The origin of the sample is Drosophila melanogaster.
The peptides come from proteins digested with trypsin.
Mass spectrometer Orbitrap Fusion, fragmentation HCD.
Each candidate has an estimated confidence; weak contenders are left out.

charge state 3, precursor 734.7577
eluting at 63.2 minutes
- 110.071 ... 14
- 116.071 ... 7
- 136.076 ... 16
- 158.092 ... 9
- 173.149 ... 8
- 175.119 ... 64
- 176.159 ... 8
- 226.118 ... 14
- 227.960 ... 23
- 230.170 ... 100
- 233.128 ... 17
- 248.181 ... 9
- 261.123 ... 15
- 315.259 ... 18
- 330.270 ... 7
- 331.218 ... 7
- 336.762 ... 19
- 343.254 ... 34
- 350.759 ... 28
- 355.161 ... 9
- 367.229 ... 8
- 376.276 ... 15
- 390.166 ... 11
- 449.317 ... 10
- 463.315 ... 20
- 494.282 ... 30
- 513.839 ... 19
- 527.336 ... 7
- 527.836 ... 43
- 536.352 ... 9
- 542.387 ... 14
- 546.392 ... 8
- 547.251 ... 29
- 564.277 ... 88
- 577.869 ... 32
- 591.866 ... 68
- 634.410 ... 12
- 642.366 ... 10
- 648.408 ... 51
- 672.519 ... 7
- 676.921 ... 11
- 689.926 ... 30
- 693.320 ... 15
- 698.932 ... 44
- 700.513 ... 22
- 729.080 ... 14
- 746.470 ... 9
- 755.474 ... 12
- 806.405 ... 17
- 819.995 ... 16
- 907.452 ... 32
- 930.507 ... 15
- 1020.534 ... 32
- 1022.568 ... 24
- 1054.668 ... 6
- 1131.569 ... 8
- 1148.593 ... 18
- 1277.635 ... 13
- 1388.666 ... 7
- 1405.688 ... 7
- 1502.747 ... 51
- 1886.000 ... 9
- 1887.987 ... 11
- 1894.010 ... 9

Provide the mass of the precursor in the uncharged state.
It comes to 2201.251 Da, via (m/z − 1.00728) × 3.

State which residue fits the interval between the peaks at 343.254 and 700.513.
Observed difference: 357.259. Matching residue: lysine (K) with a TMT 6/10/11-plex tag. Residue mass: 357.258.

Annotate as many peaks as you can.
175.12 y1+ | 564.28 y4+ | 693.32 y5+ | 806.41 y6+ | 907.45 y7+ | 1020.53 y8+ | 1148.59 y9+ | 1277.64 y10+ | 1405.69 y11+ | 1502.75 y12+ | 930.51 y13++ | 343.25 b1+ | 700.51 b2+ | 350.76 b2++ | 463.32 b4++ | 1054.67 b5+ | 527.84 b5++ | 591.87 b6++ | 648.41 b7++ | 698.93 b8++ | 755.47 b9++ | 820.00 b10++ | 158.09 y1-NH3+ | 547.25 y4-NH3+ | 1131.57 y9-NH3+ | 1388.67 y11-NH3+ | 689.93 b8-H2O++ | 746.47 b9-H2O++ | 315.26 a1+ | 672.52 a2+ | 729.08 p-NH3+++ | 226.12 internal PQ | 233.13 internal PY-CO | 261.12 internal PY | 355.16 internal PQE | 390.17 internal EPY | 136.08 immonium Y | 230.17 whole tag

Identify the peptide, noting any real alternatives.
[TMT6plex]-LK[TMT6plex]PQEQLTLEPYER (0.99)